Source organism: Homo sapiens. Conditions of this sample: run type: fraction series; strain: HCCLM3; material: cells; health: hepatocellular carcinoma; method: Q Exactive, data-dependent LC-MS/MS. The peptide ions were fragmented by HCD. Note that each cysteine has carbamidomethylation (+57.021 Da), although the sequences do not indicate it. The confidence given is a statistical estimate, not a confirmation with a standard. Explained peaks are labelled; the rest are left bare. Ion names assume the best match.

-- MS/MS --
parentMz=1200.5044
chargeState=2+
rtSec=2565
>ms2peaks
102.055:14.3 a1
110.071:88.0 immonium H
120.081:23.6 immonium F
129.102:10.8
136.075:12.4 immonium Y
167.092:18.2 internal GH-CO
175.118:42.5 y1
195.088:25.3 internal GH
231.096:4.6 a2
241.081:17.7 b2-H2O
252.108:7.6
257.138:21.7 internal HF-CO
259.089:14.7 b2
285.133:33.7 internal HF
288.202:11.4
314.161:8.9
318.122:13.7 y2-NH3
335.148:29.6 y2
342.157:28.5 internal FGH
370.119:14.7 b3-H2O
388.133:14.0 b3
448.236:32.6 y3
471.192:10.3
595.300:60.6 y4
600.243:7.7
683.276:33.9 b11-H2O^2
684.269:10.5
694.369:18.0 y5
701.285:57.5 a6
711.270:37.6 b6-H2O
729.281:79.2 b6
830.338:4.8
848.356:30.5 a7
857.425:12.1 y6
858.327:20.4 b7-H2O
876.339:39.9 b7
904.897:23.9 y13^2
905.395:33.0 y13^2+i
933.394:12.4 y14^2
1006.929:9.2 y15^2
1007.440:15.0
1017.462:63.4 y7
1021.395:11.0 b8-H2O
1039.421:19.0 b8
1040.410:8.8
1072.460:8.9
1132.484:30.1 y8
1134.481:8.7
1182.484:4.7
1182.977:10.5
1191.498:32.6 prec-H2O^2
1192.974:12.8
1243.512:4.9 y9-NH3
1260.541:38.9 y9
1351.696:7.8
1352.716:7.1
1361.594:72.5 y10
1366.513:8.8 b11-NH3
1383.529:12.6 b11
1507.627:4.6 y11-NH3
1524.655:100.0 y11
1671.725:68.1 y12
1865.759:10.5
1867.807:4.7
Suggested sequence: EEEFGHFYTQDCYVFLCR, probability 99%
PTMs: only the fixed ones | Calculated monoisotopic mass: 2398.9987 Da | Source protein: Protein flightless-1 homolog (FLII, Q13045) | Protein's organism: Homo sapiens | Residues the ladder does not order: none